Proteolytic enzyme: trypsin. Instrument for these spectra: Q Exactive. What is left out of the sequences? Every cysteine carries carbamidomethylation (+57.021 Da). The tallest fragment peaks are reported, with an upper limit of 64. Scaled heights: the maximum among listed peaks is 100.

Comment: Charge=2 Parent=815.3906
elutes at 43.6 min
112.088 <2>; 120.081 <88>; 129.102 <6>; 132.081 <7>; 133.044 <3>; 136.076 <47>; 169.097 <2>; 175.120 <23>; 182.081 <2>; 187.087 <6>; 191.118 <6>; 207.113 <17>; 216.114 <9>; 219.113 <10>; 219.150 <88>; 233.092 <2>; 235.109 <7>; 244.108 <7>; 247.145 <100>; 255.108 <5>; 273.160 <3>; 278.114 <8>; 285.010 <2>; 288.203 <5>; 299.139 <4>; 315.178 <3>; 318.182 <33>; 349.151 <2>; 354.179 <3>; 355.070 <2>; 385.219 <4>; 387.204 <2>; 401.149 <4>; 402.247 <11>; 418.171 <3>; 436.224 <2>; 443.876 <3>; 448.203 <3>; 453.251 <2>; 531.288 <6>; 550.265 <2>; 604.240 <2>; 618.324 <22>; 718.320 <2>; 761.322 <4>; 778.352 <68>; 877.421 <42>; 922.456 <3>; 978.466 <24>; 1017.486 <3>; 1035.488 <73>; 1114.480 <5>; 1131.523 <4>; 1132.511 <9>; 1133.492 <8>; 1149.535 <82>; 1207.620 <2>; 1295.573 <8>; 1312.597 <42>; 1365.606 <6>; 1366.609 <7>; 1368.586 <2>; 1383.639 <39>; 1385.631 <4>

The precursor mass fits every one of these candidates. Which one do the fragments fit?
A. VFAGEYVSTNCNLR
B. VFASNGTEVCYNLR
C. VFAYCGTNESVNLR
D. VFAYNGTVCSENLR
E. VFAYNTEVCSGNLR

Candidate D, VFAYNGTVCSENLR. b and y ions with a match: 7 for A, 7 for B, 8 for C, 14 for D and 9 for E.

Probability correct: 0.99
Labelled peaks:
b2	247.145
a2	219.150
F immonium	120.081
y10	1149.535
y9	1035.488
y6	778.352
Y immonium	136.076
y7	877.421
y11	1312.597
y12	1383.639
b3	318.182
y8	978.466
y1	175.120
y5	618.324
AY-CO internal	207.113
y3	402.247
FA internal	219.113
y10-NH3	1132.511
YN internal	278.114
y11-NH3	1295.573
y12-NH3	1366.609
AY internal	235.109
FA-CO internal	191.118
y4	531.288
y2	288.203
y3-NH3	385.219
y10-H2O	1131.523
y6-NH3	761.322
C(cam) immonium	133.044
y9-H2O	1017.486
R-NH3 immonium	112.088
AYN internal	349.151